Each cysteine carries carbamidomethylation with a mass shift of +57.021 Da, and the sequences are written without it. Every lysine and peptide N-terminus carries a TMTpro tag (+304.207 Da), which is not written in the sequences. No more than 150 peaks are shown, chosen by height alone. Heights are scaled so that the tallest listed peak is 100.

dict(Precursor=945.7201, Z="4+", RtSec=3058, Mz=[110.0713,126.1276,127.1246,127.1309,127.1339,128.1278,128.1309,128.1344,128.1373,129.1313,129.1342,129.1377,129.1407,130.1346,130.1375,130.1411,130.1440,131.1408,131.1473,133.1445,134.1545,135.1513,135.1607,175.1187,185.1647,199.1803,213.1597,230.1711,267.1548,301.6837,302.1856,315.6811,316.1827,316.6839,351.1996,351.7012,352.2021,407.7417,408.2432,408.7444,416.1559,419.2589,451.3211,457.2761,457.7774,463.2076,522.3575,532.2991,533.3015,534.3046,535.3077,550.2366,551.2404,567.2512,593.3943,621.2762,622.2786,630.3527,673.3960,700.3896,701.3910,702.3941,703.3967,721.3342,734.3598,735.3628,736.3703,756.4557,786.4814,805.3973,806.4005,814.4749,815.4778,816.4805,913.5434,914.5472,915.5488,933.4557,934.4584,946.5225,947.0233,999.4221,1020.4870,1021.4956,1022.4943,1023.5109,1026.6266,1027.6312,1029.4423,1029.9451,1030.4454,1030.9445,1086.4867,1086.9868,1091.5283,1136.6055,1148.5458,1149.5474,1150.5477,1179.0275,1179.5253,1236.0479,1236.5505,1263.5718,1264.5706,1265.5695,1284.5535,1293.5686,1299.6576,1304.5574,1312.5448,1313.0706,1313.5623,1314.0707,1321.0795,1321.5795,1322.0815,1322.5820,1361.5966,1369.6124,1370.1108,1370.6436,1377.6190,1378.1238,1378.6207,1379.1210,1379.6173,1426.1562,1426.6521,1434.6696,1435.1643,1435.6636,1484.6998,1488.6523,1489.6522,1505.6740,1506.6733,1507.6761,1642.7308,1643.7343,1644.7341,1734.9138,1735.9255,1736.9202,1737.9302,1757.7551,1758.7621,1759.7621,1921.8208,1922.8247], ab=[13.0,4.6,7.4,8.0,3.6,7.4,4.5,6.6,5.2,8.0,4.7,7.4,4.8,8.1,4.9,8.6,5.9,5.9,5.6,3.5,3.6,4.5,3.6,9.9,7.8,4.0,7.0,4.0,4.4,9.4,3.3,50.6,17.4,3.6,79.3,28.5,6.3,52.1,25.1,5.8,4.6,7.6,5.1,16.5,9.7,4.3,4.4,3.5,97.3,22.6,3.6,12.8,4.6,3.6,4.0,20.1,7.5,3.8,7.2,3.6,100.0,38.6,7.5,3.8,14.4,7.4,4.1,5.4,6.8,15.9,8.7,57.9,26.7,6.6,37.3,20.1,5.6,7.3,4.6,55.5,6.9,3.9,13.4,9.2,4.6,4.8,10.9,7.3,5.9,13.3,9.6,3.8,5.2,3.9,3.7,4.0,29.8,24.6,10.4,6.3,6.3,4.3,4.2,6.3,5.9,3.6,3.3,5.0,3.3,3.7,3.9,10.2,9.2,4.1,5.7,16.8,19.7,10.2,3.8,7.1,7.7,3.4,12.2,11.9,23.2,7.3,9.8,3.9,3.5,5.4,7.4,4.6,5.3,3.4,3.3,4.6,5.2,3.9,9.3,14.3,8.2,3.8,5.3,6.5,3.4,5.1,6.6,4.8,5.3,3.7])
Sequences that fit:
1. NNPAIVIIGNNGQIHYDHQNDGASQALASCQR | high
Explained intensity: 62%
Bonds covered: 24 of 31
Measured neutral mass: 3778.851 Da
Stretches of unproven order: G9-I14, H15-Y16, C30-Q31
Identified fragments:
| m/z | ion |
|---|---|
| 701.3910 | b_4 |
| 533.3015 | b_2 |
| 814.4749 | b_5 |
| 702.3941 | b_4 iso1 |
| 913.5434 | b_6 |
| 1148.5458 | y_11 |
| 815.4778 | b_5 iso1 |
| 1149.5474 | y_11 iso1 |
| 534.3046 | b_2 iso1 |
| 914.5472 | b_6 iso1 |
| 621.2762 | y_5 |
| 1322.0815 | y_24²⁺ iso2 |
| 1321.5795 | y_24²⁺ iso1 |
| 805.3973 | y_7 |
| 734.3598 | y_6 |
| 1643.7343 | y_15 iso1 |
| 1020.4870 | y_9 |
| 1029.9451 | y_18²⁺ iso1 |
| 110.0713 | imm(H) |
| 550.2366 | y_4 |
| 1377.6190 | y_13 |
| 1026.6266 | b_7 |
| 1150.5477 | y_11 iso2 |
| 1322.5820 | y_24²⁺ iso3 |
| 175.1187 | y_1 |
| 1030.4454 | y_18²⁺ iso2 |
| 1642.7308 | y_15 |
| 1021.4956 | y_9 iso1 |
| 806.4005 | y_7 iso1 |
| 130.1411 | reporter ion |
| 1644.7341 | y_15 iso2 |
| 130.1346 | reporter ion |
| 129.1313 | reporter ion |
| 127.1309 | reporter ion |
| 185.1647 | IV-CO internal |
| 419.2589 | b_1 |
| 622.2786 | y_5 iso1 |
| 703.3967 | b_4 iso2 |
| 127.1246 | reporter ion |
| 129.1377 | reporter ion |
| 735.3628 | y_6 iso1 |
| 128.1278 | reporter ion |
| 933.4557 | y_8 |
| 1027.6312 | b_7 iso1 |
| 673.3960 | a_4 |
| 213.1597 | IV internal |
| 786.4814 | a_5 |
| 1758.7621 | y_16 iso1 |
| 128.1344 | reporter ion |
| 816.4805 | b_5 iso2 |
| 1263.5718 | y_12 |
| 131.1408 | reporter ion |
| 1029.4423 | y_18²⁺ |
| 130.1440 | reporter ion |
| 1264.5706 | y_12 iso1 |
| 1321.0795 | y_24²⁺ |
| 131.1473 | reporter ion |
| 915.5488 | b_6 iso2 |
| 1506.6733 | y_14 iso1 |
| 128.1373 | reporter ion |
| 1757.7551 | y_16 |
| 130.1375 | reporter ion |
| 1759.7621 | y_16 iso2 |
| 129.1407 | reporter ion |
| 129.1342 | reporter ion |
| 126.1276 | reporter ion |
| 416.1559 | HYD internal |
| 934.4584 | y_8 iso1 |
| 1022.4943 | y_9 iso2 |
| 551.2404 | y_4 iso1 |
| 1505.6740 | y_14 |
| 128.1309 | reporter ion |
| 135.1513 | reporter ion |
| 463.2076 | y_3 |
| 736.3703 | y_6 iso2 |
| 1507.6761 | y_14 iso2 |
| 1030.9445 | y_18²⁺ iso3 |
| 630.3527 | b_3 |
| 1091.5283 | y_10 |
| 134.1545 | reporter ion |
| 135.1607 | reporter ion |
| 127.1339 | reporter ion |
| 1265.5695 | y_12 iso2 |
| 535.3077 | b_2 iso2 |
| 133.1445 | reporter ion |
| 1488.6523 | y_14-NH3 |
| 1489.6522 | y_14-NH3 iso1 |

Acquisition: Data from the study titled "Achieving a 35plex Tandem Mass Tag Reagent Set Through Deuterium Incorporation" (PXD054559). Taxonomy: Homo sapiens. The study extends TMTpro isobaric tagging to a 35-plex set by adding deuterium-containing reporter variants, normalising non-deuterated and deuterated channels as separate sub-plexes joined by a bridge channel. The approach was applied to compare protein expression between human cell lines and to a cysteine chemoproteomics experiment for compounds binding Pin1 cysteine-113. The sample: material: cells. The digesting enzyme was trypsin. Fragmentation = HCD.